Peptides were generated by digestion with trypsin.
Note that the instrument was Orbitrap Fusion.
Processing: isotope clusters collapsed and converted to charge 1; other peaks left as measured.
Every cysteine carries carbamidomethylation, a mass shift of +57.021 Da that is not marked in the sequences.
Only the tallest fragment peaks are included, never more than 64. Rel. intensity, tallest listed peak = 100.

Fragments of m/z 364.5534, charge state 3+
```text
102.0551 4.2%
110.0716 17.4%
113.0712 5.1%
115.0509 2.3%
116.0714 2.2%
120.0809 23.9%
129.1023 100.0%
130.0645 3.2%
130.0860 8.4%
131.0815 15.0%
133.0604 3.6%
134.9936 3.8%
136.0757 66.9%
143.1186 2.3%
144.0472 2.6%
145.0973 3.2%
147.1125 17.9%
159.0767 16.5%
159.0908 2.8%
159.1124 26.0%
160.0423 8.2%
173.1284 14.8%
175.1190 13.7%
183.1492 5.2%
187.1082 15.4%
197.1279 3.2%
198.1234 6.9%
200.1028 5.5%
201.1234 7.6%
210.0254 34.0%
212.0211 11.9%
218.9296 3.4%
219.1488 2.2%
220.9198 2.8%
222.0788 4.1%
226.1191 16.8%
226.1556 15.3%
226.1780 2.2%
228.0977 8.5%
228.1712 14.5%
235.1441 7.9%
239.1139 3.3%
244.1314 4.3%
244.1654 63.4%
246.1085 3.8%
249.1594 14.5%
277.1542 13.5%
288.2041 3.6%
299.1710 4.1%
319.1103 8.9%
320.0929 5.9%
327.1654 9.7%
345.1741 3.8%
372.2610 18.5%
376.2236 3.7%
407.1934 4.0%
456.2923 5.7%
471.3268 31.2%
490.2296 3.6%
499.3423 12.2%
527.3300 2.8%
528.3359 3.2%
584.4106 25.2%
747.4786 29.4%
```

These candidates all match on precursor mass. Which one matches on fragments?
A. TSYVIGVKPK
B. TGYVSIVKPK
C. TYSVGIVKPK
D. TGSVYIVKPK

Option: D; peptide: TGSVYIVKPK.

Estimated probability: 99%
Fragment matches: 129.10: y1-H2O; 130.09: y1-NH3; 131.08: a2; 136.08: immonium Y; 147.11: y1; 159.08: b2; 226.12: internal GSV-H2O; 226.16: y2-H2O; 228.10: b3-H2O; 244.13: internal GSV; 244.17: y2; 246.11: b3; 327.17: b4-H2O; 345.17: b4; 372.26: y3; 376.22: internal VYI; 407.19: internal GSVY; 471.33: y4; 490.23: b5-H2O; 584.41: y5; 747.48: y6